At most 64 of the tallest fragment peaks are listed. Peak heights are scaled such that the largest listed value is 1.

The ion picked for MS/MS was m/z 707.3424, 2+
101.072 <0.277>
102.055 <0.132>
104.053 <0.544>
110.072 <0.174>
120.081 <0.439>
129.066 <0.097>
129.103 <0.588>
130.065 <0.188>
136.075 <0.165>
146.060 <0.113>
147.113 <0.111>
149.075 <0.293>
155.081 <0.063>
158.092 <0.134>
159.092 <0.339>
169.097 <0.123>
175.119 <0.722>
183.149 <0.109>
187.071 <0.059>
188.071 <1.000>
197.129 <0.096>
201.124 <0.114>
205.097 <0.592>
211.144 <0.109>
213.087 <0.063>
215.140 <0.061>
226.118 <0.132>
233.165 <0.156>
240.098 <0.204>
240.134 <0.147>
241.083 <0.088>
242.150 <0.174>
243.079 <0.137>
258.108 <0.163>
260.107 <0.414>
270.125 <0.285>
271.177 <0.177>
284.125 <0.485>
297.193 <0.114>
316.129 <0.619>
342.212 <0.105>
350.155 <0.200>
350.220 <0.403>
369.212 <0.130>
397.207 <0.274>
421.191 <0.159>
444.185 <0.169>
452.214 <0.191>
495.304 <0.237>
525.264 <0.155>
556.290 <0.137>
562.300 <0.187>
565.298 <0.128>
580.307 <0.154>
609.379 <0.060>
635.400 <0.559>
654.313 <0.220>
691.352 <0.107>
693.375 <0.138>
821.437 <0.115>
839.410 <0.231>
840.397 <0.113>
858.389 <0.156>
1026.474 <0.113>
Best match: MQKPAPGEIQEW [good]
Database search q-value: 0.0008
Taxon: Neurospora crassa
Precursor neutral mass: 1412.670 Da
Peak identities: 101.072 [Imm-Q], 102.055 [Imm-E], 104.053 [Imm-M], 159.092 [Imm-W], 205.097 [y1], 226.118 [internal APG], 243.079 [b2-NH3], 260.107 [b2], 284.125 [internal PGE], 297.193 [internal KPA], 316.129 [y2-H2O], 397.207 [internal PGEI], 444.185 [y3-H2O], 452.214 [internal PAPGE], 525.264 [internal PGEIQ], 556.290 [b5], 565.298 [internal PAPGEI], 654.313 [internal PGEIQE], 839.410 [b8], 840.397 [y7-H2O], 858.389 [y7], 1026.474 [y9]

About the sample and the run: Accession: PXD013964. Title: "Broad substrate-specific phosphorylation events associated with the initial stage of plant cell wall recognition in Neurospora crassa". Taxonomy: Neurospora crassa. Mycelia lysed, reduced, alkylated, trypsin digested, C18 desalted; 200 µg peptides enriched for phosphopeptides by Fe3+-NTA IMAC; label-free LC-MS/MS on Q Exactive (HF) for global and phospho-proteome. Experimental condition: strain: FGSC 2489; genotype: wild type; medium: Vogel's salts, pre-grown on 2% sucrose; treatment: D-galacturonic acid + L-rhamnose; dose: 1 mM each; time: 2 minute. For digestion, trypsin was used.